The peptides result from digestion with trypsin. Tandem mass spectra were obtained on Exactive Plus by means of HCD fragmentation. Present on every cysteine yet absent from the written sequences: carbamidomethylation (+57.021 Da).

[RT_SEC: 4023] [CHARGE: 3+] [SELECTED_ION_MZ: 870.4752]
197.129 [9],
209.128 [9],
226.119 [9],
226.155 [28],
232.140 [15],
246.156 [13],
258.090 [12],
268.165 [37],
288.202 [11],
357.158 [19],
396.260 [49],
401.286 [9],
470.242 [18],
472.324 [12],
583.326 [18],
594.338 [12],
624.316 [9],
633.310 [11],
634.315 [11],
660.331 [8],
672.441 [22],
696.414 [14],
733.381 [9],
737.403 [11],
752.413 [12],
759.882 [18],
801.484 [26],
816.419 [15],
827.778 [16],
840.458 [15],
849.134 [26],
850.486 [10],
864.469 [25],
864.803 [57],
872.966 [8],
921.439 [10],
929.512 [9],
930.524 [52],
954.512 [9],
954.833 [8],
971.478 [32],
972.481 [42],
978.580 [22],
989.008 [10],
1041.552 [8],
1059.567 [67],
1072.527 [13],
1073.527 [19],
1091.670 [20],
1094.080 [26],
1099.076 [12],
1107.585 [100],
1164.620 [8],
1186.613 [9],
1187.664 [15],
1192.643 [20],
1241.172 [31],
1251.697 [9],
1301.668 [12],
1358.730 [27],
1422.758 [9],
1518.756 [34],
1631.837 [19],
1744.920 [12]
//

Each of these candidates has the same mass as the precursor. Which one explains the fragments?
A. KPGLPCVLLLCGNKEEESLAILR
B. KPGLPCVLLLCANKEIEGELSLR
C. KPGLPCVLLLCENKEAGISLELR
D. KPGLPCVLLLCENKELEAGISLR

(A)
Number of matched b and y ions: 28 for A, 18 for B, 19 for C and 18 for D.

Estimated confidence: 99%
Annotated peaks:
288.202,y2
401.286,y3
472.324,y4
672.441,y6
801.484,y7
930.524,y8
1059.567,y9
1187.664,y10
594.338,y10++
1358.730,y12
1518.756,y13
759.882,y13++
1631.837,y14
816.419,y14++
1744.920,y15
872.966,y15++
929.512,y16++
1107.585,y19++
1192.643,y21++
1241.172,y22++
827.778,y22+++
226.155,b2
396.260,b4
752.413,b7
978.580,b9
1091.670,b10
1251.697,b11
1422.758,b13
840.458,b15++
1041.552,y9-H2O
1099.076,y19-NH3++
209.128,b2-NH3
864.469,p-H2O+++
864.803,p-NH3+++
258.090,int. PC
268.165,int. PGL
357.158,int. PCV
470.242,int. LPCV
583.326,int. PCVLL
624.316,int. PGLPCV
696.414,int. PCVLLL